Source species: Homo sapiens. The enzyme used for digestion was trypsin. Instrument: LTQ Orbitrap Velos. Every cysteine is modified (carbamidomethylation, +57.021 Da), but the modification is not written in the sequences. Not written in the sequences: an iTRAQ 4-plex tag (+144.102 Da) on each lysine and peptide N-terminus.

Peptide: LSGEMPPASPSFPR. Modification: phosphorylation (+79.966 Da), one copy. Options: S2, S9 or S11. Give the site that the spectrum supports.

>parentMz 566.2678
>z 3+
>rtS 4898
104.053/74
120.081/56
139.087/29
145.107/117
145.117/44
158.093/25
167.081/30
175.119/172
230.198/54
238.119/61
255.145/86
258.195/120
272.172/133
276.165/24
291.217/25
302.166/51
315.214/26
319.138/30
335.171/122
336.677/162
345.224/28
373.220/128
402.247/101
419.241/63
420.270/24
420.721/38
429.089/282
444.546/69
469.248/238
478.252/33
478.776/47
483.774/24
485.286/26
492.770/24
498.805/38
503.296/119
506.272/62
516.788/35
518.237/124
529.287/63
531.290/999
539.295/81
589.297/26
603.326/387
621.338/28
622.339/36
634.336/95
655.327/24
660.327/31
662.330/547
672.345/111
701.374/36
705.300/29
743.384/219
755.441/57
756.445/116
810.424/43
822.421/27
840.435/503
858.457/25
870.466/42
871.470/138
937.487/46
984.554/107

The residue carrying it is S9: LSGEMPPAS(+79.97)PSFPR. There is a fit between y5 2+ at 302.166, y4 at 506.272 and y5 at 603.326 and S9, and none between y5 2+ at 302.166, y4 at 506.272 and y5 at 603.326 and S11. The ion evidence from y9 2+ at 518.237, b4 at 531.290 and b5 at 662.330 matches a modified S9 and not a modification on S2.

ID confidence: 0.99
Marked peaks: {"175.119": "y1", "272.172": "y2", "419.241": "y3", "506.272": "y4", "603.326": "y5", "302.166": "y5 2+", "518.237": "y9 2+", "258.195": "b1", "345.224": "b2", "402.247": "b3", "531.290": "b4", "662.330": "b5", "158.093": "y1-NH3", "255.145": "y2-NH3", "672.345": "y6-H3PO4", "336.677": "y6-H3PO4 2+", "743.384": "y7-H3PO4", "840.435": "y8-H3PO4", "420.721": "y8-H3PO4 2+", "937.487": "y9-H3PO4", "469.248": "y9-H3PO4 2+", "230.198": "a1", "503.296": "a4", "634.336": "a5", "104.053": "immonium M", "120.081": "immonium F", "145.107": "intact tag"}